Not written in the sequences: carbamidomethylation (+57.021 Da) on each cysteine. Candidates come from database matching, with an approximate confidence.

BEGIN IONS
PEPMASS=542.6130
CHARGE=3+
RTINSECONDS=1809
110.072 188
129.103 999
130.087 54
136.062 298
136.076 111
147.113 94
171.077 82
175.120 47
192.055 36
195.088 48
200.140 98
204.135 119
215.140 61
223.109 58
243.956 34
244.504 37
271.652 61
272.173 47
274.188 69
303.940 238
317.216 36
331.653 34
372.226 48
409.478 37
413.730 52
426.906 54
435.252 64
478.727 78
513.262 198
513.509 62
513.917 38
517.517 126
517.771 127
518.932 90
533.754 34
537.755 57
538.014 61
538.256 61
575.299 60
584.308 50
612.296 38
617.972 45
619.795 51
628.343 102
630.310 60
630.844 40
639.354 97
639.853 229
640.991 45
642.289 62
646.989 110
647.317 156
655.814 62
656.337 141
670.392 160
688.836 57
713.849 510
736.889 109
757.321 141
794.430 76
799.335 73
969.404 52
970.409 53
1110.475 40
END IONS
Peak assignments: y1-H2O = 129.103 | y1-NH3 = 130.087 | y1 = 147.113 | b2 = 200.140 | y2 = 204.135 | y3 = 317.216 | b9 2+ = 478.727 | y15 3+ = 518.932 | b6-H2O = 538.256 | y11-H2O 2+ = 575.299 | y11 2+ = 584.308 | b12 2+ = 619.795 | y13 2+ = 656.337 | y7 = 670.392 | y14 2+ = 713.849
Assignment: AKDGSPREDPQGALGK (confident)
Formula: C67H112N22O25
Monoisotopic mass: 1624.8169 Da
Backbone bonds with an ion: 9 of 15
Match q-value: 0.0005
Precursor neutral mass: 1624.817 Da
Order not shown by the fragments: G4-S5, P6-D9, P10-G12

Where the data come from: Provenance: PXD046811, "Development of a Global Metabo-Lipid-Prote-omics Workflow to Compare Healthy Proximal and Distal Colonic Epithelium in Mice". The biological material was derived from Mus musculus. The proteins underwent trypsin digestion. Data were collected with HCD fragmentation on Q Exactive HF-X.